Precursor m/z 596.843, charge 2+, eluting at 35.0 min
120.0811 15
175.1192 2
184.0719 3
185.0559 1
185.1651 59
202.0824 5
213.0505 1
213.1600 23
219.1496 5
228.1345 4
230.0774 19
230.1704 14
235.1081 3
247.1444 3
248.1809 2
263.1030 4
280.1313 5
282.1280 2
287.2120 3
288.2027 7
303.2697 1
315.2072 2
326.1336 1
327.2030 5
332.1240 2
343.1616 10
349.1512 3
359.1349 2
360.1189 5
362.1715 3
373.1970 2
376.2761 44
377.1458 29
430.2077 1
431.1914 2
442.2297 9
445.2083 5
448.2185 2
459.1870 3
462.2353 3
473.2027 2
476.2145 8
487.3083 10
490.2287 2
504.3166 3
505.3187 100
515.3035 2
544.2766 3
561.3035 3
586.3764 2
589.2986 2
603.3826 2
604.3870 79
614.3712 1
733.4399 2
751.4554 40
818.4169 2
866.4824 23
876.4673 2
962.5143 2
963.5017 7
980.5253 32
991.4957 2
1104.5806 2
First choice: VINDFVEK(+229.16)
Confidence in the match: secure
Formula: C52[13C]4H90N11[15N]O16 | Theoretical neutral mass: 1191.6702 Da | Share of listed intensity explained: 87% | Neutral mass: 1191.671 Da | Residues whose order the peaks leave open: V1-I2
Explained peaks: 505.3187 y2 | 604.3870 y3 | 185.1651 a2 | 376.2761 y1 | 751.4554 y4 | 980.5253 y6 | 377.1458 internal-NDF | 213.1600 b2 | 866.4824 y5 | 230.0774 internal-ND | 120.0811 imm F | 230.1704 cleaved tag | 343.1616 internal-IND | 487.3083 y2-H2O | 442.2297 b4 | 476.2145 internal-NDFV | 963.5017 y6-NH3 | 202.0824 internal-ND-CO | 327.2030 b3 | 219.1496 internal-FV-CO | 228.1345 internal-IN | 263.1030 internal-DF | 235.1081 internal-DF-CO | 362.1715 internal-DFV | 247.1444 internal-FV | 561.3035 a5 | 962.5143 y6-H2O | 733.4399 y4-H2O | 589.2986 b5 | 586.3764 y3-H2O | 490.2287 internal-INDF

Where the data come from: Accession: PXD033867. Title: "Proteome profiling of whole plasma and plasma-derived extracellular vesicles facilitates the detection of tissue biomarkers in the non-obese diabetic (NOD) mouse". Source organism: Mus musculus. Digestion enzyme: trypsin. Instrument and fragmentation method: Q Exactive HF, HCD.